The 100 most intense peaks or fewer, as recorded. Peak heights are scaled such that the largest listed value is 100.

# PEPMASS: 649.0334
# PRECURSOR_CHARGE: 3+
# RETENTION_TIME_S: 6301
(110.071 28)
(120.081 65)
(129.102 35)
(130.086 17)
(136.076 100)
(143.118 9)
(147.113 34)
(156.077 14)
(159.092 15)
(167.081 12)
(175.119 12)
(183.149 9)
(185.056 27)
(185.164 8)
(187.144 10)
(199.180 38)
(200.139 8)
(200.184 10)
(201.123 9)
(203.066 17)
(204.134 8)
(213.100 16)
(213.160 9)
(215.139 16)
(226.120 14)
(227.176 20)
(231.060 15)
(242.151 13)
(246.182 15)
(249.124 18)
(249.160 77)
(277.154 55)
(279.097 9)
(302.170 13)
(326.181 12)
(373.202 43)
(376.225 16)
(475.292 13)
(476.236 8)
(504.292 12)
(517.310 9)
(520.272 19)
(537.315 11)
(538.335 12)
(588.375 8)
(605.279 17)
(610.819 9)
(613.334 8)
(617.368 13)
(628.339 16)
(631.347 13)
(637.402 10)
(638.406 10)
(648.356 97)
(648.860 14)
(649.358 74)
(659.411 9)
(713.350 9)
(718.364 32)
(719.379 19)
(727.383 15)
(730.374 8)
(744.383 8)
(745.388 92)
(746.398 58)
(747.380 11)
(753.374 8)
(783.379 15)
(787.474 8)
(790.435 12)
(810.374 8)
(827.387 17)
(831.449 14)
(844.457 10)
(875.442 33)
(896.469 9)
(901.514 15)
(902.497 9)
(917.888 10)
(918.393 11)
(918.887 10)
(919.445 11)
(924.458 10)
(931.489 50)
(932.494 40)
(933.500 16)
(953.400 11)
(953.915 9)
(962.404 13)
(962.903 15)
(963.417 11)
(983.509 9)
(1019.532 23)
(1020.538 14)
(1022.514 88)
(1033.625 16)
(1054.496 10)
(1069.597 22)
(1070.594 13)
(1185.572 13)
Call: IYVVLAQNISVPQFPEK
Match confidence: secure
Modified residues: none; Molecular formula: C92H145N21O25; Calculated mass: 1944.0720 Da; Intensity explained: 36%; Backbone bonds with an ion: 12 of 16; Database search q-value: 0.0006; Source protein: Phosphatidylcholine transfer protein (Pctp, P53809); Protein positions: 130-146; Species: Rattus norvegicus; Neutral mass: 1944.078 Da
Peak labels: 136.08 (immonium Y) | 745.39 (y6) | 249.16 (a2) | 120.08 (immonium F) | 746.40 (y6+i) | 277.15 (b2) | 931.49 (y8) | 932.49 (y8+i) | 129.10 (y1-H2O) | 147.11 (y1) | 520.27 (y4) | 130.09 (y1-NH3) | 376.23 (b3) | 933.50 (y8+2i) | 727.38 (y6-H2O) | 901.51 (b8) | 475.29 (b4) | 844.46 (y7) | 659.41 (b6) | 588.38 (b5) | 787.47 (b7)

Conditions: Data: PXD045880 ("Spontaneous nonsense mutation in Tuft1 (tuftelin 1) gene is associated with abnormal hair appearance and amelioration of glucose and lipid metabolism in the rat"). Organism(s): Rattus norvegicus. Sample conditions: strain: BXH6 recombinant inbred; material: liver; genotype: wild type. The proteins had been digested by trypsin. The peptide ions were fragmented by HCD; the mass spectrometer was Orbitrap Exploris 480.